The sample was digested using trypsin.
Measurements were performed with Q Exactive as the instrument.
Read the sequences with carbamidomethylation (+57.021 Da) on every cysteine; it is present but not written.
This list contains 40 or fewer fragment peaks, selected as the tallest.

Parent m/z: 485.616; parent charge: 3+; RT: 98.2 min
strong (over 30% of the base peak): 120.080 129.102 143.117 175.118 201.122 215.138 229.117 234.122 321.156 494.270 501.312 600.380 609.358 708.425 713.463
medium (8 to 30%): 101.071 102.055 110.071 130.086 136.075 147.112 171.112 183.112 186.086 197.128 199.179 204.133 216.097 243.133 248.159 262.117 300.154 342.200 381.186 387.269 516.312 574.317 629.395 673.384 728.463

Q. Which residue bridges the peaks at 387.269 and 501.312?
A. The match is asparagine (N): gap 114.043, residue mass 114.043.

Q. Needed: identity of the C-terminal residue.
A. Arginine, written R.

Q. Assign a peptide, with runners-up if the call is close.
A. EVISQGQIVNLVR (high, 99%)

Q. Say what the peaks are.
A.
y1 +R	175.118
y3 +LV	387.269
y4 +N	501.312
y5 +V	600.380
y6 +I	713.463
b2 +EV	229.117
b3 +I	342.200
a1	102.055
a2	201.122
immonium Q	101.071

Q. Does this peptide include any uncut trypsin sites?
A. No.

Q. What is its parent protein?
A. Zgc:136872 (LOC115565930, A0A671WTC6), residues 270 to 282.

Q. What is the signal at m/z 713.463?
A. The ion at m/z 713.463 is y6, corresponding to the last 6 residues (IVNLVR), charge 1+.